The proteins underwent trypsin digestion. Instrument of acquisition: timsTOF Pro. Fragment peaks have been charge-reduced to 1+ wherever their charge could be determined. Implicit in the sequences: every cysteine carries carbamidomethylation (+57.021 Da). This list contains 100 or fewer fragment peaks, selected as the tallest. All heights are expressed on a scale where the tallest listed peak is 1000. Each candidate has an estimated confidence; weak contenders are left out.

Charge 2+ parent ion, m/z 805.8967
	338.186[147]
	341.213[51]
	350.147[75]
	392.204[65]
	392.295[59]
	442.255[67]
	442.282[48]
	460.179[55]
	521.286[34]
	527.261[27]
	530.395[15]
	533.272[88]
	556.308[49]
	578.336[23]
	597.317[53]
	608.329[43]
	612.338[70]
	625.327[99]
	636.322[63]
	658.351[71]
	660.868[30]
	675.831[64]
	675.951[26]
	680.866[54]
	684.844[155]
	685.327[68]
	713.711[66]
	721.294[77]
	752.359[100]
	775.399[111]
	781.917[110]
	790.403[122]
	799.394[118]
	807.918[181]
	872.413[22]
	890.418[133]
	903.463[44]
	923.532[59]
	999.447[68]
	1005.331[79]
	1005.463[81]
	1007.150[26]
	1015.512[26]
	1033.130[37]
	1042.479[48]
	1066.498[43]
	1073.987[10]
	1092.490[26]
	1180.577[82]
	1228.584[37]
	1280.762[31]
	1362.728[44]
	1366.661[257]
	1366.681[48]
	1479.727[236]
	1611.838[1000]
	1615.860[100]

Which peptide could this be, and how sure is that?
MLFK(+86.04)DDYPSSPPK, 90%

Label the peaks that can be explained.
  341.21 y3
  392.20 b3
  612.34 y6
  775.40 y7
  872.41 y8-H2O
  890.42 y8
  999.45 b7
  1005.46 y9
  1366.66 y11
  1479.73 y12

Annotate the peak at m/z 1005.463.
The signal at m/z 1005.463 corresponds to y9, namely the last 9 residues (DDYPSSPPK), charge 1+.

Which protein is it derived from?
SUMO-conjugating enzyme UBC9 (Ube2i, P63280), residues 62 to 74.